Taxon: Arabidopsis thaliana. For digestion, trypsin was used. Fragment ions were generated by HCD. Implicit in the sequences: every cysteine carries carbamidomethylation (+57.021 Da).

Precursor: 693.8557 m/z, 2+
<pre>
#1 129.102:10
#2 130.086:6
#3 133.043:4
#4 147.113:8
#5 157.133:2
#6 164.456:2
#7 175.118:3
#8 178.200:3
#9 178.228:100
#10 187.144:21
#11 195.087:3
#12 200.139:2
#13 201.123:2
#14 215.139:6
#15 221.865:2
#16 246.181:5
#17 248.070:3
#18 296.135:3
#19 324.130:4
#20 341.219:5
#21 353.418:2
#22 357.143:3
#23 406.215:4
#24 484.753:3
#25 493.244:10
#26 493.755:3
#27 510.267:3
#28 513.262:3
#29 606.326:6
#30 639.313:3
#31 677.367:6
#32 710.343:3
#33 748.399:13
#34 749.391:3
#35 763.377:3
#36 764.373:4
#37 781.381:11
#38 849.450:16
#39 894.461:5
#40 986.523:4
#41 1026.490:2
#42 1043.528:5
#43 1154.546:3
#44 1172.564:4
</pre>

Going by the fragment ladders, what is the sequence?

The precursor has m/z 693.8557 and charge 2+, which gives a neutral mass of 1385.697 Da.

y ions in order from the C-terminus, measured from water plus a proton (19.018):
y1 147.113: +128.095 = K
y2 246.181: +99.068 = V
y3 406.215: +160.034 = C(+57.02)
y4 493.244: +87.029 = S
y5 606.326: +113.082 = L/I
y6 677.367: +71.041 = A
y7 748.399: +71.032 = A
y8 849.450: +101.051 = T
y9 986.523: +137.073 = H
y10 1043.528: +57.005 = G
y11 1172.564: +129.036 = E
Final y -> MH+: 214.14 = a mass that would fit L/I + T

b series | from N-terminus | start H+ (1.007):
b2 215.139: +214.132 = a mass that would fit L/I + T
b? 639.313: +424.174 = a gap that this step does not resolve
b? 710.343: +71.030 = A
b? 781.381: +71.038 = A
b? 894.461: +113.080 = L/I

That gives [214.132]EGHTAALSCVK; these steps do not settle the rest. Read L as L or I.

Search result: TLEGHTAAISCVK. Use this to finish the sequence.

214.132: TL, 214.132 by calculation
The peptide's calculated mass is 1385.697 Da.

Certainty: 99%
Matched peaks: 147.113 y1+ | 246.181 y2+ | 406.215 y3+ | 493.244 y4+ | 606.326 y5+ | 677.367 y6+ | 748.399 y7+ | 849.450 y8+ | 986.523 y9+ | 493.755 y9++ | 1043.528 y10+ | 1172.564 y11+ | 215.139 b2+ | 639.313 b6+ | 710.343 b7+ | 781.381 b8+ | 894.461 b9+ | 129.102 y1-H2O+ | 130.086 y1-NH3+ | 484.753 y9-H2O++ | 1026.490 y10-NH3+ | 513.262 y10-H2O++ | 1154.546 y11-H2O+ | 763.377 b8-H2O+ | 187.144 a2+ | 195.087 int(GH) | 201.123 int(IS) | 248.070 int(SC) | 296.135 int(GHT) | 324.130 int(EGH) | 133.043 imm. C(cam)